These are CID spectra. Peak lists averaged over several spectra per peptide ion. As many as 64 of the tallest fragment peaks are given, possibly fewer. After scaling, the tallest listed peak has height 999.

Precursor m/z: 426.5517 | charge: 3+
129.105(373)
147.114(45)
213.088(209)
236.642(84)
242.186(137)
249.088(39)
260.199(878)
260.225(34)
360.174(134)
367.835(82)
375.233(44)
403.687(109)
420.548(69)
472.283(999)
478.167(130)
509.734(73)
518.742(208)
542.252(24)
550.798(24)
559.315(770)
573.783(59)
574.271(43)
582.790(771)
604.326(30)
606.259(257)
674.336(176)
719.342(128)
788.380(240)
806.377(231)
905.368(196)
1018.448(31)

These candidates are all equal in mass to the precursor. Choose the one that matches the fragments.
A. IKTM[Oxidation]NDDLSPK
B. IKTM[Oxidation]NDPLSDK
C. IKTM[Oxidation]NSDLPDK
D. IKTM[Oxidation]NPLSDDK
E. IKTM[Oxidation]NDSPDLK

E, which is IKTM[Oxidation]NDSPDLK.

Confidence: 99%
Explained peaks: 129.11 y1-H2O+; 147.11 y1+; 213.09 internal PD; 236.64 y4++; 242.19 b2+; 249.09 internal TM[Oxidation]; 260.20 y2+; 360.17 b6++; 375.23 y3+; 403.69 b7++; 420.55 precursor-H2O+++; 472.28 y4+; 478.17 internal TM[Oxidation]ND; 509.73 b9++; 518.74 y9++; 559.32 y5+; 573.78 y10-H2O++; 574.27 y10-NH3++; 582.79 y10++; 604.33 b5+; 674.34 y6+; 719.34 b6+; 788.38 y7+; 806.38 b7+; 1018.45 b9+